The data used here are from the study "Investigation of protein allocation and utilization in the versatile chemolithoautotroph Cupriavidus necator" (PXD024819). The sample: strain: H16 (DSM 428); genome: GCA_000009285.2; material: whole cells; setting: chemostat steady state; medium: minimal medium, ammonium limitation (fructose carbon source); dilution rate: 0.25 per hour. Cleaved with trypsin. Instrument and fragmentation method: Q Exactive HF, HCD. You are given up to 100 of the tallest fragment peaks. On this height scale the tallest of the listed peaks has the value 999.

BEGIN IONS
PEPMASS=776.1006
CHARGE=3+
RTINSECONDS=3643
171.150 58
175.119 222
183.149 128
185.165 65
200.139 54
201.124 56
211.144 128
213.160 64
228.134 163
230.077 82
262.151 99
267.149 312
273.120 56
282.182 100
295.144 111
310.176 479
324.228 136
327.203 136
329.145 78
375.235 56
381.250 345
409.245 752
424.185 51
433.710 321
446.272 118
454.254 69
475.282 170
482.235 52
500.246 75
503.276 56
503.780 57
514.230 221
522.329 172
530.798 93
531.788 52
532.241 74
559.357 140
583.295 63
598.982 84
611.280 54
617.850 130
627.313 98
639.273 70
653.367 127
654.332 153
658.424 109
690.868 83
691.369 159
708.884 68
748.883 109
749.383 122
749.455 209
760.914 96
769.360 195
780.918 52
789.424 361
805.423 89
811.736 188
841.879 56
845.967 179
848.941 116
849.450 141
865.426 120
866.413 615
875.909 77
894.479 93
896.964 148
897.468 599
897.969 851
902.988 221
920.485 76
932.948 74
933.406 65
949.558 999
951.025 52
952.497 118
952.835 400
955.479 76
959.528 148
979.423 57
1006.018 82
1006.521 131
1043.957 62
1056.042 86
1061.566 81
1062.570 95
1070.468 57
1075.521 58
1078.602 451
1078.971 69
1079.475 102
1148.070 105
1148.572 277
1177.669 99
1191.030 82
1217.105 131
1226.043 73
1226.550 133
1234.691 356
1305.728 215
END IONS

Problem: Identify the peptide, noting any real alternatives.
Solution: (-17.03)-QVVVLNLGSQAGVEPGHVLALSR 99%

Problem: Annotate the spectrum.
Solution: [(949.558, "y9"), (409.245, "b4"), (310.176, "b3"), (1078.602, "y10"), (789.424, "y16++"), (1234.691, "y12"), (381.250, "a4"), (175.119, "y1"), (902.988, "y18++"), (1305.728, "y13"), (749.455, "b7"), (845.967, "y17++"), (522.329, "b5"), (475.282, "y9++"), (228.134, "int(LN)"), (959.528, "y19++"), (559.357, "y5"), (327.203, "int(VLN)"), (617.850, "y12++"), (653.367, "y13++"), (446.272, "y4"), (658.424, "y6"), (282.182, "a3"), (262.151, "y2"), (1177.669, "y11"), (760.914, "y15++"), (1062.570, "y10-NH3 M+1"), (894.479, "y18-NH3++"), (530.798, "y10-H2O++"), (1061.566, "y10-NH3"), (708.884, "y14-NH3++"), (185.165, "int(VL-CO)"), (213.160, "int(VL)"), (201.124, "int(LS)"), (273.120, "int(GSQ)"), (375.235, "y3"), (200.139, "int(LN-CO)"), (951.025, "y19-NH3++")]